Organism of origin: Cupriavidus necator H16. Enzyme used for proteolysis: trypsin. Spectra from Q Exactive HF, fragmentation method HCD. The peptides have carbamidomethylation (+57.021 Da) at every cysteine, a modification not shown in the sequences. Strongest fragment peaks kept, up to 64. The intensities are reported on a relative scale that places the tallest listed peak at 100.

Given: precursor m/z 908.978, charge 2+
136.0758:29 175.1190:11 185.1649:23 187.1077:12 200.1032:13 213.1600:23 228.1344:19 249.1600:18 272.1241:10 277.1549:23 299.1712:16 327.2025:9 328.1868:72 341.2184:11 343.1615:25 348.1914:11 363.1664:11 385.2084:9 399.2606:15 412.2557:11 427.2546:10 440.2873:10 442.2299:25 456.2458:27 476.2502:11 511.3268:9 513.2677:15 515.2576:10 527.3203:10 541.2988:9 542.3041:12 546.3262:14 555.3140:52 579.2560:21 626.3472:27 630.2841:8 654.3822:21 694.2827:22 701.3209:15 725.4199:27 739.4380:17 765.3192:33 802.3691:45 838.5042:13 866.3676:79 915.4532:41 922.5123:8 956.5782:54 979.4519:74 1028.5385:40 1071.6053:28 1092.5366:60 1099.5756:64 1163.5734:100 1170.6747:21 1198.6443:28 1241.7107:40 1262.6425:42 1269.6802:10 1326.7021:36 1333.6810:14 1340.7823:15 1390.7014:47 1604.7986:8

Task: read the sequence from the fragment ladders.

For precursor m/z 908.978 and charge 2+: neutral mass 1815.941 Da.

Reading from the C-terminal end, the y series starts at water plus a proton (19.018):
y1 175.1190: +156.1012 = R
y? 579.2560: +404.1370 = an open gap
y? 694.2827: +115.0267 = D
y? 765.3192: +71.0365 = A
y? 866.3676: +101.0484 = T
y? 979.4519: +113.0843 = L/I
y? 1092.5366: +113.0847 = L/I
y? 1163.5734: +71.0368 = A
y? 1262.6425: +99.0691 = V
y? 1333.6810: +71.0385 = A
y? 1390.7014: +57.0204 = G
y? 1604.7986: +214.0972 = possibly D + V (order not shown)
MH+ minus the last y ion: 212.15 = possibly L/I + V (order not shown)

The b ladder begins at 1.007 (a proton) and is read from the N-terminus:
b2 213.1600: +212.1527 = possibly L/I + V (order not shown)
b3 328.1868: +115.0268 = D
b4 427.2546: +99.0678 = V
b? 555.3140: +128.0594 = possibly Q, or A + G (order not shown)
b? 654.3822: +99.0682 = V
b? 725.4199: +71.0377 = A
b? 838.5042: +113.0843 = L/I

Partial sequence: <gap 212.1527>DVGAVALLTAD<gap 404.1370>R. L = Leu or Ile.

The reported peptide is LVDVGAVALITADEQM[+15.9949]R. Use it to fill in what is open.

LV weighs 212.152, for the gap of 212.1527.
EQM[+15.9949] weighs 404.137, for the gap of 404.1370.
The peptide's calculated mass is 1815.940 Da.

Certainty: 0.99
Peak annotations: 175.1190: y1; 579.2560: y4; 694.2827: y5; 765.3192: y6; 866.3676: y7; 979.4519: y8; 1092.5366: y9; 1163.5734: y10; 1262.6425: y11; 1333.6810: y12; 1390.7014: y13; 1604.7986: y15; 213.1600: b2; 328.1868: b3; 427.2546: b4; 555.3140: b6; 654.3822: b7; 725.4199: b8; 838.5042: b9; 515.2576: y4-64; 630.2841: y5-64; 701.3209: y6-64; 802.3691: y7-64; 915.4532: y8-64; 1028.5385: y9-64; 1099.5756: y10-64; 1198.6443: y11-64; 1269.6802: y12-64; 1326.7021: y13-64; 185.1649: a2; 399.2606: a4; 527.3203: a6; 228.1344: int. VGA; 272.1241: int. DVG; 299.1712: int. GAVA; 327.2025: int. VGAV; 343.1615: int. DVGA
Another precursor seems to contribute: LYAQVAVDPSLIGGVSVK, charge 2, m/z 908.51; its peaks: 277.1549: b2; 348.1914: b3; 476.2502: b4; 546.3262: y6; 956.5782: y10; 1071.6053: y11; 1170.6747: y12; 1241.7107: y13; 1340.7823: y14